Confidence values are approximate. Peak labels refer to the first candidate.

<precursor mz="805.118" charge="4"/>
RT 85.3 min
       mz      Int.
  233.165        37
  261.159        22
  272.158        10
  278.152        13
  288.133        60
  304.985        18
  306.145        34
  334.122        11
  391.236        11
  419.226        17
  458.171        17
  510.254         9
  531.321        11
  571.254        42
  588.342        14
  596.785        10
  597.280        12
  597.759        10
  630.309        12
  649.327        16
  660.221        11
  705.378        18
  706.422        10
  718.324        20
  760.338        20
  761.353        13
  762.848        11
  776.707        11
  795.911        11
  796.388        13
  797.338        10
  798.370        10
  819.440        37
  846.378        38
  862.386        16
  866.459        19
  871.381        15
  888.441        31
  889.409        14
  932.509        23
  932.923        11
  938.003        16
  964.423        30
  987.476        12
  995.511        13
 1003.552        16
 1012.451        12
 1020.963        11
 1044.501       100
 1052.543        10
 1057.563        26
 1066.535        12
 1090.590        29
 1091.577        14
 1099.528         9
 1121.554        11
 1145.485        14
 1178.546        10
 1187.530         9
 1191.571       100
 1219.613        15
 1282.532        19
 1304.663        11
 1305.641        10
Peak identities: y2 +MK (278.152), y3 +I (391.236), y9 (1145.485), y17++ (964.423), y18++ +L (1020.963), b4 (458.171), b5 +L (571.254), b6 +F (718.324), b7 +Q (846.378), b9-H2O (1012.451)
Putative peptide: C(cam)PEALFQPSFLGMESAGIHETC(cam)YNSIMK
ID confidence: 90%
Elemental formula: C140H213N35O44S4 | Calculated monoisotopic mass: 3216.4388 Da | Matched intensity: 17% | Bond coverage: 9 of 27 | Neutral mass: 3216.443 Da | Order taken from the database: C1-A4, P8-F10, G12-H19, E20-S25, M27-K28

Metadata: For digestion, trypsin was used. The fragmentation method was HCD, and the measurements were made on Q Exactive HF-X.